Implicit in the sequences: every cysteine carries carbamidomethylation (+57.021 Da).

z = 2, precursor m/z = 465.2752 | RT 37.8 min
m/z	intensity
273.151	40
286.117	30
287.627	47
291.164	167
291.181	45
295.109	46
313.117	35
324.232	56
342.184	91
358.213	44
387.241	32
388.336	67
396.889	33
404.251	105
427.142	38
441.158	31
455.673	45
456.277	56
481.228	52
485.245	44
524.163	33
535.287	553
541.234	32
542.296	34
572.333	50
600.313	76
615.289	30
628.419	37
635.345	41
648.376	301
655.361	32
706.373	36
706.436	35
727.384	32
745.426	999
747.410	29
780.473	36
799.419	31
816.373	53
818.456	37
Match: ALPLMLSGK - 99%
PTMs: none
Chemical formula: C42H76N10O11S
Calculated monoisotopic mass: 928.5416 Da
Mass error: -6.2 ppm
Explained intensity: 66%
Bond coverage: 5 of 8
Matched peaks: {"y3 +SGK": 291.164, "y4 +L": 404.251, "y5 +M": 535.287, "y6 +L": 648.376, "y7 +P": 745.426, "y3-H2O": 273.151, "precursor-H2O²⁺": 456.277, "int(PLM)": 342.184, "int(LML)": 358.213, "int(PLMLS)": 542.296}

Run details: Sample from Caulobacter vibrioides NA1000. Sample details: strain: NA1000; medium: PYE. The proteins underwent trypsin digestion. The instrument was timsTOF Pro.